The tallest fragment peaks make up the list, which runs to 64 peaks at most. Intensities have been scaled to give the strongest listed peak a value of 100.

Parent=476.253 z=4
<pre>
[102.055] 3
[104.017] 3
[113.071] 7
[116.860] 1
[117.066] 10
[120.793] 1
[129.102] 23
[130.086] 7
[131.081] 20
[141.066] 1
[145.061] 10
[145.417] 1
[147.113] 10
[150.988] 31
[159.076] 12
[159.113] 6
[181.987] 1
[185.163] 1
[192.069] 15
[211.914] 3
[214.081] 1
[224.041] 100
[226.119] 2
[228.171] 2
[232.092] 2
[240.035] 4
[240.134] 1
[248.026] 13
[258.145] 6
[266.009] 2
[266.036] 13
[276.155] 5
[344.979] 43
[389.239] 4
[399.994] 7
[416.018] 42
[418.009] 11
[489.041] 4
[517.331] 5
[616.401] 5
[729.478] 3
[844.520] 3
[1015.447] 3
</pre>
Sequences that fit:
#1 ASGSVNREQEDIVKIEK, firm, 99%
Modifications: none
Theoretical neutral mass: 1900.9854 Da
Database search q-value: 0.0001
Fragment matches: 147.113 [y(1)+], 276.155 [y(2)+], 389.239 [y(3)+], 517.331 [y(4)+], 616.401 [y(5)+], 844.520 [y(7)+], 159.076 [b(2)+], 129.102 [y(1)-H2O+], 130.086 [y(1)-NH3+], 258.145 [y(2)-H2O+], 141.066 [b(2)-H2O+], 131.081 [a(2)+], 102.055 [imm E]

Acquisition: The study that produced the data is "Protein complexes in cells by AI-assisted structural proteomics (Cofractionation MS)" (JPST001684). The sample comes from Bacillus subtilis subsp. subtilis str. 168. Experimental condition: strain: 168. Cleaved with trypsin. For these measurements the instrument was Q Exactive.